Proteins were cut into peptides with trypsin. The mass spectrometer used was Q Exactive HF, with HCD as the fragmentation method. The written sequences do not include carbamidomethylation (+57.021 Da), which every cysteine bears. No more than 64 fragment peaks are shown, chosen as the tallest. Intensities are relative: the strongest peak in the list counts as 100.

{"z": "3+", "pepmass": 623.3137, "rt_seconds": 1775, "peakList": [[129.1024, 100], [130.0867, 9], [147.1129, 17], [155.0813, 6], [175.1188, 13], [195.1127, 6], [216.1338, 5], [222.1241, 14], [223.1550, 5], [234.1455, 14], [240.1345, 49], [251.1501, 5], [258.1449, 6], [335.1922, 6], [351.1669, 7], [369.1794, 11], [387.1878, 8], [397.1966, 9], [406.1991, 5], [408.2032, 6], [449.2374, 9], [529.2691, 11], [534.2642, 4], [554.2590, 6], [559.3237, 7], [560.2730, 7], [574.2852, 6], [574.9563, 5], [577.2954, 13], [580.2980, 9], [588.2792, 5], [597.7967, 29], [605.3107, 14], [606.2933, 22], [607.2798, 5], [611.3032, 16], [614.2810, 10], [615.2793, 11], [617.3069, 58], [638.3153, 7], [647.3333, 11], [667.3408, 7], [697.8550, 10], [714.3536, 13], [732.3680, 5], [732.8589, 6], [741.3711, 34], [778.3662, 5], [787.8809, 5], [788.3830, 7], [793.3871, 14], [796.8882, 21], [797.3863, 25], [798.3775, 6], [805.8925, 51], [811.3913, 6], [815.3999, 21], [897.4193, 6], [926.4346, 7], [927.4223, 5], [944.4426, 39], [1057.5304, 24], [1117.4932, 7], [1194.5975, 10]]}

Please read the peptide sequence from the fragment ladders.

Since the precursor at m/z 623.3137 has charge 3+, its neutral mass is 1866.919 Da.

With water plus a proton (19.018) as the starting point, the y ladder from the C-terminus reads:
y1 147.1129: +128.0951 = K
y2 234.1455: +87.0326 = S
y3 335.1922: +101.0467 = T
y4 449.2374: +114.0452 = N
y5 577.2954: +128.0580 = Q
y6 714.3536: +137.0582 = H
y7 815.3999: +101.0463 = T
y8 944.4426: +129.0427 = E
y9 1057.5304: +113.0878 = L/I
y10 1194.5975: +137.0671 = H
MH+ minus the last y ion: 673.33 = residues left unassigned

The b-ion series, read from the N-terminus, with a start of 1.007 (one proton):
b2 258.1449: +257.1376 = tentatively E + K, or R + T, order unknown
b3 387.1878: +129.0429 = E
b 811.3913: +424.2035 = residues left unassigned

Between the cleavages of b 387.1878 and y 1194.5975, by the precursor mass: 287.15 = tentatively M + R, order unknown

Partial sequence: [257.1376 Da]E[287.15 Da]HLETHQNTSK. Each L may be isoleucine.

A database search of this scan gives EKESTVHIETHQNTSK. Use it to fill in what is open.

257.1376 Da is EK, whose residues add up to 257.138.
287.15 Da is STV, whose residues add up to 287.148.
Calculated mass 1866.907 Da; observed 1866.919 Da.

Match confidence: 99%
Interpreted peaks:
| m/z | ion |
|---|---|
| 147.1129 | y(1) |
| 234.1455 | y(2) |
| 335.1922 | y(3) |
| 449.2374 | y(4) |
| 577.2954 | y(5) |
| 714.3536 | y(6) |
| 815.3999 | y(7) |
| 408.2032 | y(7)(2+) |
| 944.4426 | y(8) |
| 1057.5304 | y(9) |
| 529.2691 | y(9)(2+) |
| 1194.5975 | y(10) |
| 597.7967 | y(10)(2+) |
| 647.3333 | y(11)(2+) |
| 697.8550 | y(12)(2+) |
| 741.3711 | y(13)(2+) |
| 805.8925 | y(14)(2+) |
| 580.2980 | y(15)(3+) |
| 258.1449 | b(2) |
| 387.1878 | b(3) |
| 811.3913 | b(7) |
| 406.1991 | b(7)(2+) |
| 129.1024 | y(1)-H2O |
| 130.0867 | y(1)-NH3 |
| 216.1338 | y(2)-H2O |
| 560.2730 | y(5)-NH3 |
| 797.3863 | y(7)-H2O |
| 798.3775 | y(7)-NH3 |
| 926.4346 | y(8)-H2O |
| 927.4223 | y(8)-NH3 |
| 732.3680 | y(13)-H2O(2+) |
| 732.8589 | y(13)-NH3(2+) |
| 796.8882 | y(14)-H2O(2+) |
| 240.1345 | b(2)-H2O |
| 369.1794 | b(3)-H2O |
| 793.3871 | b(7)-H2O |
| 397.1966 | b(7)-H2O(2+) |
| 617.3069 | prec-H2O(3+) |
| 223.1550 | internal HI-CO |
| 251.1501 | internal HI |